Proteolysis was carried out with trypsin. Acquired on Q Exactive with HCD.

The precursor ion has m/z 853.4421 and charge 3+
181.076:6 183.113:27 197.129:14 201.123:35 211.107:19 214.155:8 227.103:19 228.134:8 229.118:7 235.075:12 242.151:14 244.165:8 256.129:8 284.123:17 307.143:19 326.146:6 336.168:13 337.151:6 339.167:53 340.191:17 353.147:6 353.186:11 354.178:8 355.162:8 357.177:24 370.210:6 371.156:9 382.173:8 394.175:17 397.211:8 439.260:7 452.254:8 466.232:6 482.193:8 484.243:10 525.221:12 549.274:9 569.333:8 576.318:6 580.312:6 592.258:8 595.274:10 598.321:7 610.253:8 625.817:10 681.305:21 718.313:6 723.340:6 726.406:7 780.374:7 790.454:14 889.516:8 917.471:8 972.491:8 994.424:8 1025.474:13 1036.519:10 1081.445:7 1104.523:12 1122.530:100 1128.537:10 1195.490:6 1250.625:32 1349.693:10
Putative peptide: EVQLQQSGPELVKPGASVK[+58.0055]MSC[+57.0215]K
ID confidence: 0.35
Could also be: other (confidence 0.65)
Fragment matches:
1122.53,y10
339.17,b3-H2O
201.12,a2
1250.63,y11
357.18,b3
307.14,y2
227.10,internal PE
211.11,b2-H2O
284.12,internal GPE
394.18,y3
242.15,internal QL
1025.47,y9
1104.52,y10-H2O
525.22,y4
1036.52,y19-NH3^2
625.82,y11^2
1349.69,y12
371.16,internal SGPE
972.49,y18-NH3^2
228.13,internal VQ
397.21,internal GPEL
214.16,internal QL-CO
452.25,b4-H2O
598.32,b5
229.12,b2
370.21,internal QLQ
580.31,b5-H2O